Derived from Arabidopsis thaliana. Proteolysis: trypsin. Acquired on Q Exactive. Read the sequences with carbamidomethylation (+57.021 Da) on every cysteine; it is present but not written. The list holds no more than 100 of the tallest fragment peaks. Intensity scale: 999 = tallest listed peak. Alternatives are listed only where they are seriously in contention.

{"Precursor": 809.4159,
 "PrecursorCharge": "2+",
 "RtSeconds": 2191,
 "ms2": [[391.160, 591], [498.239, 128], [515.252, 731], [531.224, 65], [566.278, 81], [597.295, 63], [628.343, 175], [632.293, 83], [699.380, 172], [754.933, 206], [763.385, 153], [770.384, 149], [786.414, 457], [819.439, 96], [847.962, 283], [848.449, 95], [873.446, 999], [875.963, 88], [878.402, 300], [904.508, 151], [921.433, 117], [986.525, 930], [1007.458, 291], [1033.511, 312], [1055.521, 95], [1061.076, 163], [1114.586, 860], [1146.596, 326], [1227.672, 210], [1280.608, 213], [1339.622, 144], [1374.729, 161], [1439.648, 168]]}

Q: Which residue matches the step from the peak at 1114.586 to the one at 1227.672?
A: The gap is 113.086, which matches leucine or isoleucine (L/I), residue mass 113.084.

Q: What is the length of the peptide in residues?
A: 14 residues.

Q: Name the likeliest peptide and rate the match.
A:
#1 DQFLQLSSALPENR (99%)

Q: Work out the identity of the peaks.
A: 391.160 b3 | 498.239 y4-NH3 | 515.252 y4 | 628.343 y5 | 632.293 b5 | 699.380 y6 | 786.414 y7 | 873.446 y8 | 986.525 y9 | 1114.586 y10 | 1227.672 y11 | 1374.729 y12

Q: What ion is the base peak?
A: The peak at m/z 873.446 comes from y8, that is, the last 8 residues (SSALPENR), charge 1+.

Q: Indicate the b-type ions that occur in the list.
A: b3 and b5.